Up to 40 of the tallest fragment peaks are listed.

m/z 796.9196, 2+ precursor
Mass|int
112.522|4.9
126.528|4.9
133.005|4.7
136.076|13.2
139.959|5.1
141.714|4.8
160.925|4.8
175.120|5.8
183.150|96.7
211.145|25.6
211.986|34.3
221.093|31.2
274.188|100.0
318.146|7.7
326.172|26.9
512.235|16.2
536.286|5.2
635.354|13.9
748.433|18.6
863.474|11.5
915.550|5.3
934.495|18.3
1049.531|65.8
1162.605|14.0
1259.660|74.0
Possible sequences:
#1 YGIPIDADLVFDVR (0.99)
Chemical formula: C74H113N17O22; Backbone bonds with an ion: 11 of 13; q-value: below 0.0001; From protein: Nucleotide-binding protein YvcJ (yvcJ, O06973); Residues: 182-195; Organism: Bacillus subtilis; Order not shown by the fragments: Y1-G2, F11-D12
Ions assigned: 175.120 (y1), 274.188 (y2), 536.286 (y4), 635.354 (y5), 748.433 (y6), 863.474 (y7), 934.495 (y8), 1049.531 (y9), 1162.605 (y10), 1259.660 (y11), 221.093 (b2), 183.150 (internal-IP-CO), 211.145 (internal-IP), 326.172 (internal-PID), 512.235 (internal-PIDAD), 136.076 (Y immonium)

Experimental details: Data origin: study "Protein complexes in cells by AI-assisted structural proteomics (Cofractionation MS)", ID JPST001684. The sample material stems from Bacillus subtilis subsp. subtilis str. 168. Sample conditions: strain: 168. Peptides were produced with trypsin as the protease. The experiment used Q Exactive as its mass spectrometer.